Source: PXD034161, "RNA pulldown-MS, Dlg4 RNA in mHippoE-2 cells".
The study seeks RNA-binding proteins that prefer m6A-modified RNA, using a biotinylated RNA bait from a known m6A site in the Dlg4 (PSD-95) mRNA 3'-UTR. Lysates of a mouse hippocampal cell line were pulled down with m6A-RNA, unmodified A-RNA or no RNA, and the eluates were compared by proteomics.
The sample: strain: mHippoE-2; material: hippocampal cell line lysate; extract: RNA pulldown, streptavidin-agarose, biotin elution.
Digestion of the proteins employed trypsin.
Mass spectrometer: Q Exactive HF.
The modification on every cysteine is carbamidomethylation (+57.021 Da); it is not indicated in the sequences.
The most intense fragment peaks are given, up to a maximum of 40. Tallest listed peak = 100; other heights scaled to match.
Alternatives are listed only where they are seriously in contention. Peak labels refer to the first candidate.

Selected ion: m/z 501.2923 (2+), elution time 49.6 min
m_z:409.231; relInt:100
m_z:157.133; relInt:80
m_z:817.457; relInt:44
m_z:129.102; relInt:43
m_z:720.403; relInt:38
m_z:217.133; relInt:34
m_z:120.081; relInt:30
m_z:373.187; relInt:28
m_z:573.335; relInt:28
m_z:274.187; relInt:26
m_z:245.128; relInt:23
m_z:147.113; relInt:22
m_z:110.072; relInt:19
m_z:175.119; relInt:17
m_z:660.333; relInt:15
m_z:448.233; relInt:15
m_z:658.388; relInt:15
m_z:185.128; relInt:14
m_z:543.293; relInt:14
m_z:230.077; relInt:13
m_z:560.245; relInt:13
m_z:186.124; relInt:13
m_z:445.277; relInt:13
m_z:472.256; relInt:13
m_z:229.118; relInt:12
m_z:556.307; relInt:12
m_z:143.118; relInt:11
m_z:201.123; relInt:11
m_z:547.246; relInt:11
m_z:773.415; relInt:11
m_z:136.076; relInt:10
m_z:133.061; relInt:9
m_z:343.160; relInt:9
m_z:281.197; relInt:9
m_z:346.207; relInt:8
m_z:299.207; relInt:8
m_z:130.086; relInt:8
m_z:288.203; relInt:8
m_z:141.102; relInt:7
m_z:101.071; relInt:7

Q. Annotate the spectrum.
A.
| m/z | ion |
|---|---|
| 101.071 | Q immonium |
| 120.081 | F immonium |
| 129.102 | y1-H2O |
| 130.086 | y1-NH3 |
| 147.113 | y1 |
| 157.133 | a2 |
| 185.128 | b2 |
| 217.133 | internal PF-CO |
| 245.128 | internal PF |
| 346.207 | y3 |
| 373.187 | internal PFQ |
| 409.231 | y7^2+ |
| 445.277 | y4 |
| 472.256 | internal PFQV |
| 543.293 | internal PFQVA |
| 556.307 | y5-NH3 |
| 573.335 | y5 |
| 720.403 | y6 |
| 817.457 | y7 |

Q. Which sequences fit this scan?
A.
* AIPFQVAQK 0.99

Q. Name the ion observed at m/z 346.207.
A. m/z 346.207: y3, the last 3 residues (AQK), charge 1+.

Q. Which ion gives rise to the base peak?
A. The annotation at m/z 409.231 is y7^2+, which stands for the last 7 residues (PFQVAQK), charge 2+.

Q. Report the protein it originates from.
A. Apoptosis-enhancing nuclease (Aen, Q9CZI9), residues 170 to 178.

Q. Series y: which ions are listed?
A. y1, y3, y4, y5, y6 and y7.